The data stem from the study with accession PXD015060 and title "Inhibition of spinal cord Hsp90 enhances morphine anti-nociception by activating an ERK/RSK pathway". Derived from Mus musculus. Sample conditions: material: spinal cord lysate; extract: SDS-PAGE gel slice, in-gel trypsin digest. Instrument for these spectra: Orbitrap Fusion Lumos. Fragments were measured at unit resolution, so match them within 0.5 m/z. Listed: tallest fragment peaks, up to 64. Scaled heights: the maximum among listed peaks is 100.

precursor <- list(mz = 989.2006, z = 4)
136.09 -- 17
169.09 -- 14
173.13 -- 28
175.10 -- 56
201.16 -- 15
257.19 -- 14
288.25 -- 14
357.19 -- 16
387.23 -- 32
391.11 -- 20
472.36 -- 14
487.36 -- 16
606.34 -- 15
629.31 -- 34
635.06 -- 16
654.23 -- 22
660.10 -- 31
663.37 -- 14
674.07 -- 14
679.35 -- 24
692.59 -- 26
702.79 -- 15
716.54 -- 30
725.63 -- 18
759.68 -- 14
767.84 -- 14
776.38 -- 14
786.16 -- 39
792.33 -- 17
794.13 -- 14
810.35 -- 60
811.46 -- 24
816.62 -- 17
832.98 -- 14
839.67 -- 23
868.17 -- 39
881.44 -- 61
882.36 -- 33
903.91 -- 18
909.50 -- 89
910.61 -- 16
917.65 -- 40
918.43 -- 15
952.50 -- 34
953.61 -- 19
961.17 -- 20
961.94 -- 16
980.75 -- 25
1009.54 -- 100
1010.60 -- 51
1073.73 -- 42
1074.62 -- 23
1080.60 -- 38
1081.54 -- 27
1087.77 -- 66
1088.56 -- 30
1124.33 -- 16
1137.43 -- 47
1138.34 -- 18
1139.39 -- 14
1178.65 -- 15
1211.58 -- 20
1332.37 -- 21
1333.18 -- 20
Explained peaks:
immonium Y 136.09
y1 175.10
y2-NH3 257.19
a3 357.19
y3 387.23
b8++ 487.36
y11++ 606.34
b5 629.31
b18+++ 660.10
y5 679.35
b19+++ 692.59
b20+++ 725.63
b22-H3PO4+++ 786.16
y15-H3PO4++ or y6-H2O 792.33
y6 810.35
y6 13C 811.46
b14++ 839.67
b15++ 868.17
y7 881.44
y7 13C 882.36
b16++ 917.65
y8 952.50
y8 13C 953.61
b17++ or y27+++ 961.17
y9 1009.54
y9 13C 1010.60
y10 1080.60
y10 13C 1081.54
b20++ 1087.77
b21++ 1137.43
b22-H3PO4++ 1178.65
y11 1211.58
Shortlist:
* IRDEDKESTFGYVHGVSGPVVT[+79.9663]ACDMAGAAMYELVR (confidence 85%)
* IRDEDKESTFGYVHGVS[+79.9663]GPVVTACDMAGAAMYELVR (confidence 10%)
Same sequence; the site is what is uncertain.
Formula: C167H262N45O58PS3 | Monoisotopic mass: 3952.7835 Da | Source protein: V-type proton ATPase catalytic subunit A (Atp6v1a, P50516) | Taxon: Mus musculus | Precursor neutral mass: 3952.773 Da | Stretches of unproven order: I1-D5, K6-S8, T9-H14, S17-G18, T22-D25, Y32-E33, L34-V35